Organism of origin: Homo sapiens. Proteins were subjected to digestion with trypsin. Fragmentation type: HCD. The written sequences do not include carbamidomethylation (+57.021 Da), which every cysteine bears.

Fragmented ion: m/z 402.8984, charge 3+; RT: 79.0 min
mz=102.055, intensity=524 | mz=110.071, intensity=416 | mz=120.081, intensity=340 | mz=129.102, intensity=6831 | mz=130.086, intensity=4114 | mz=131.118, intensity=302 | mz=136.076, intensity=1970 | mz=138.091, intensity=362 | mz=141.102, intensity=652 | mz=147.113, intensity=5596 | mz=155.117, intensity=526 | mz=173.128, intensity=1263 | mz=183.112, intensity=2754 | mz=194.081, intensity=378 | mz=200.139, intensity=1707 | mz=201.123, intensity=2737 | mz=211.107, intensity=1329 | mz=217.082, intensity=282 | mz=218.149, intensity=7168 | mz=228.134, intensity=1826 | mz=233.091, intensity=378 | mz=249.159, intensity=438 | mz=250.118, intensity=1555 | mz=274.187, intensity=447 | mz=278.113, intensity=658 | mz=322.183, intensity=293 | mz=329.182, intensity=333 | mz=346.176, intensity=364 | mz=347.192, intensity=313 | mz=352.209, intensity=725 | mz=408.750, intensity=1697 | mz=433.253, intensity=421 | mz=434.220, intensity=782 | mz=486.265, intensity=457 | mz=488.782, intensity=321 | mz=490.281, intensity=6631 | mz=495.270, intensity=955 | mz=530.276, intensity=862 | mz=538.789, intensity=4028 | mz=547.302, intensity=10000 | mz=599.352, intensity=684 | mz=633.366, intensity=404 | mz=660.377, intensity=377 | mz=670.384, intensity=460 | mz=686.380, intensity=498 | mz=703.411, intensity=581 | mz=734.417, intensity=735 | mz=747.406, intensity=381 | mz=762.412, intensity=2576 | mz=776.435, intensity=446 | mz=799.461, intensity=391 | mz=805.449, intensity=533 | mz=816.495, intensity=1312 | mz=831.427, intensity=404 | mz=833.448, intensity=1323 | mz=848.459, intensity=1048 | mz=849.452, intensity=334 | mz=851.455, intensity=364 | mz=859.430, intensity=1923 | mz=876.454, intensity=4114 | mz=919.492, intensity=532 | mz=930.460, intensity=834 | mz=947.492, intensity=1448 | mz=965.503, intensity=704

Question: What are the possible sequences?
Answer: LNYLRISEAK
Confidence: very strong

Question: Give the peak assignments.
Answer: [(547.30, "y5"), (218.15, "y2"), (129.10, "y1-H2O"), (490.28, "y8^2+"), (147.11, "y1"), (130.09, "y1-NH3"), (538.79, "y9-NH3^2+"), (201.12, "y2-NH3"), (136.08, "Y immonium"), (228.13, "b2"), (200.14, "a2"), (408.75, "y7^2+"), (250.12, "internal NY-CO"), (211.11, "b2-NH3"), (816.50, "y7"), (495.27, "b8^2+"), (530.28, "y5-NH3"), (434.22, "y4"), (352.21, "y6^2+"), (278.11, "internal NY"), (703.41, "y6"), (102.06, "E immonium"), (686.38, "y6-NH3"), (486.27, "b4-H2O"), (433.25, "internal YLR"), (799.46, "y7-NH3"), (660.38, "b5"), (329.18, "y3-H2O"), (347.19, "y3"), (322.18, "b5-NH3^2+"), (217.08, "internal SE")]

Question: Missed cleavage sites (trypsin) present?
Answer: The sequence shows 1: after R5.

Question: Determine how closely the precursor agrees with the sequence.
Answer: From the calculated m/z, 402.8996, an error of -2.9 ppm follows.

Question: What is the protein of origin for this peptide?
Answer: Biglycan (BGN, P21810), residues 210 to 219.

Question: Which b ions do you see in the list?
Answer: b2, b5 and b8.